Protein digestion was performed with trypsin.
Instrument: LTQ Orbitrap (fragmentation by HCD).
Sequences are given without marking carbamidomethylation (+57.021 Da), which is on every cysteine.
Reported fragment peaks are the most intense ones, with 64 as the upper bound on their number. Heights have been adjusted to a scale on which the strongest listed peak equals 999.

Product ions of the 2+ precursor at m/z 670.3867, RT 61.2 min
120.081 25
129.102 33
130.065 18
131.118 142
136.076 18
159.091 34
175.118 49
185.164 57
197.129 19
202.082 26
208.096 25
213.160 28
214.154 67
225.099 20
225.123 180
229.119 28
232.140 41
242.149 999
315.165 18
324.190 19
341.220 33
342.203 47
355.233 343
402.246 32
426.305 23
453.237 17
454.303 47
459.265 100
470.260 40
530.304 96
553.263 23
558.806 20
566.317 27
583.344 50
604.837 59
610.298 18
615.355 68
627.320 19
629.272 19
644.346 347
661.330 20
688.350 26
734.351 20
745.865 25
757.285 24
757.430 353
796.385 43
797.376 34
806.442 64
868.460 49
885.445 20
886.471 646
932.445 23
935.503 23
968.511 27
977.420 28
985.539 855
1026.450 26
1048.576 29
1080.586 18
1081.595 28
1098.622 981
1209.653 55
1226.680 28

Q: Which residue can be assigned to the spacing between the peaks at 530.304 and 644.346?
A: Taking the difference yields 114.042, in agreement with asparagine (N), residue mass 114.043.

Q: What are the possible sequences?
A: IQIVEINAGGIGR (prob. 99%)

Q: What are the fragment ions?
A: [(175.118, "y1"), (185.164, "internal IV-CO"), (213.160, "internal IV"), (214.154, "a2"), (225.123, "b2-NH3"), (229.119, "internal VE"), (232.140, "y2"), (242.149, "b2"), (324.190, "internal IVE-H2O"), (341.220, "internal QIV"), (342.203, "internal IVE"), (355.233, "b3"), (402.246, "y4"), (426.305, "a4"), (454.303, "b4"), (459.265, "y5"), (470.260, "internal QIVE"), (530.304, "y6"), (566.317, "b5-NH3"), (583.344, "b5"), (604.837, "y12-H2O 2+"), (627.320, "y7-NH3"), (644.346, "y7"), (757.430, "y8"), (868.460, "y9-H2O"), (886.471, "y9"), (968.511, "y10-NH3"), (985.539, "y10"), (1081.595, "y11-NH3"), (1098.622, "y11"), (1209.653, "y12-NH3"), (1226.680, "y12")]